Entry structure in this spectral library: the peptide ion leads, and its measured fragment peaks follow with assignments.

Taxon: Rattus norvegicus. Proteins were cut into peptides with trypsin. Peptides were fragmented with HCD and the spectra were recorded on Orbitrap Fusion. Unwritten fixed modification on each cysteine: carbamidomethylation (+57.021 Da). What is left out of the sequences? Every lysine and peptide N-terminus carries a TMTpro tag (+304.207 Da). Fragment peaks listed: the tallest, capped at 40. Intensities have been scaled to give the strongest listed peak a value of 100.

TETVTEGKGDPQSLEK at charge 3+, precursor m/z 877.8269
(175.119, 9)
(212.580, 53)
(212.586, 22)
(230.170, 57)
(305.214, 29) (tag ion)
(323.225, 8)
(378.268, 8) (a1)
(388.288, 22)
(406.262, 24) (b1)
(451.320, 67) (y1)
(535.305, 21) (b2)
(562.352, 8) (y2-H2O)
(580.363, 31) (y2)
(636.353, 26) (b3)
(650.332, 10)
(662.380, 17) (int(GKGD))
(686.332, 8)
(693.447, 11) (y3)
(707.428, 9) (a4)
(717.410, 8) (b4-H2O)
(727.921, 9) (b8++)
(735.421, 25) (b4)
(776.426, 10)
(780.478, 27) (y4)
(791.421, 11)
(813.945, 49) (b10++)
(836.469, 15) (b5)
(848.468, 9)
(849.466, 20)
(892.470, 17)
(947.500, 10) (b6-H2O)
(965.510, 12) (b6)
(1005.590, 100) (y6)
(1177.638, 8) (y8)
(1238.166, 8)
(1468.752, 8)
(1469.755, 18)
(1470.756, 37)
(1626.884, 9) (b10)
(2319.219, 12)
Estimated probability: 0.99

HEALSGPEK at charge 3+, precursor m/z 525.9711
(155.081, 15) (int(GP))
(175.119, 6)
(199.108, 16) (int(PE-CO))
(207.643, 41)
(212.139, 4)
(212.445, 10)
(221.640, 50) (b1++)
(227.103, 9) (int(PE))
(230.150, 21)
(230.170, 14)
(233.180, 6)
(240.134, 6) (int(LSG-H2O))
(248.194, 5)
(258.145, 8) (int(LSG))
(272.164, 17)
(286.161, 100) (b2++)
(298.677, 9)
(305.214, 30) (tag ion)
(307.683, 7)
(312.674, 5) (b3-H2O++)
(321.680, 75) (b3++)
(323.225, 8)
(330.206, 4) (y3-H2O++)
(339.211, 21) (y3++)
(388.288, 13)
(412.733, 5) (b5-H2O++)
(414.278, 24) (a1)
(442.273, 93) (b1)
(451.320, 84) (y1)
(543.320, 5) (a2)
(562.352, 18) (y2-H2O)
(566.347, 8)
(571.316, 40) (b2)
(580.362, 41) (y2)
(614.358, 7) (a3)
(642.353, 40) (b3)
(677.415, 19) (y3)
(734.436, 12) (y4)
(755.437, 5) (b4)
(821.468, 9) (y5)
Estimated probability: 0.99

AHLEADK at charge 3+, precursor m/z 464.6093
(155.081, 2)
(175.119, 4)
(207.643, 3)
(215.139, 8) (int(LE-CO))
(221.640, 2)
(222.157, 3)
(223.155, 3) (int(HL-CO))
(230.170, 10)
(233.180, 2)
(243.134, 5) (int(LE))
(243.161, 21)
(248.194, 3)
(251.150, 7) (int(HL))
(253.093, 2)
(257.159, 28) (b2++)
(299.703, 2)
(305.214, 19) (tag ion)
(313.701, 4) (b3++)
(322.241, 3)
(323.225, 5)
(348.256, 16) (a1)
(362.182, 3)
(363.199, 2)
(375.247, 5)
(376.251, 100) (b1)
(378.222, 3) (b4++)
(388.288, 7)
(442.273, 3)
(451.320, 29) (y1)
(485.315, 22) (a2)
(512.307, 2)
(513.310, 66) (b2)
(566.347, 13) (y2)
(613.341, 3)
(626.395, 3) (b3)
(637.384, 15) (y3)
(748.415, 4) (y4-H2O)
(755.436, 2) (b4)
(766.426, 6) (y4)
(879.512, 2) (y5)
Estimated probability: 0.99

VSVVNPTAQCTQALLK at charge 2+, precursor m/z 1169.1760
(138.055, 6)
(230.170, 29)
(232.177, 6)
(233.180, 10)
(301.150, 7) (int(TAQ))
(305.214, 61) (tag ion)
(376.288, 54) (a1)
(388.287, 11)
(390.144, 8) (int(QCT))
(392.247, 6)
(398.203, 12) (int(PTAQ))
(404.283, 100) (b1)
(406.262, 8)
(418.298, 17)
(451.319, 88) (y1)
(461.180, 6) (int(TAQC))
(473.305, 28) (b2-H2O)
(491.314, 96) (b2)
(527.814, 7)
(562.389, 35) (a3)
(564.404, 56) (y2)
(572.372, 37) (b3-H2O)
(590.383, 75) (b3)
(661.456, 8) (a4)
(677.487, 33) (y3)
(689.451, 64) (b4)
(723.567, 7)
(723.604, 7)
(748.525, 25) (y4)
(775.498, 7) (a5)
(803.494, 81) (b5)
(862.517, 6)
(876.583, 6) (y5)
(884.445, 11)
(977.629, 10) (y6)
(1001.593, 9) (b7)
(1072.629, 8) (b8)
(1090.627, 6)
(1137.656, 9) (y7)
(1534.852, 9) (y11)
Estimated probability: 0.99

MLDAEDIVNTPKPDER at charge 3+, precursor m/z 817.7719
(136.076, 6)
(175.119, 26) (y1)
(212.861, 4)
(212.892, 5)
(230.170, 12)
(233.180, 4)
(286.151, 6) (y2-H2O)
(287.135, 6) (y2-NH3)
(304.161, 100) (y2)
(305.214, 15) (tag ion)
(316.114, 7) (int(DAE))
(336.193, 4)
(388.287, 7)
(401.232, 10)
(408.260, 13) (a1)
(410.238, 4)
(436.255, 29) (b1)
(442.273, 8)
(451.320, 8)
(461.304, 11)
(516.242, 15) (y4)
(524.293, 5)
(530.362, 8) (int(PK))
(549.339, 12) (b2)
(555.357, 8)
(638.828, 6)
(664.366, 44) (b3)
(718.419, 5)
(735.403, 15) (b4)
(742.442, 13) (int(PKPD))
(864.445, 9) (b5)
(979.472, 50) (b6)
(1028.569, 4) (y6-NH3)
(1045.596, 21) (y6)
(1092.556, 10) (b7)
(1146.645, 5) (y7)
(1191.624, 5) (b8)
(1260.686, 15) (y8)
(1359.754, 8) (y9)
(1472.838, 5) (y10)
Estimated probability: 0.99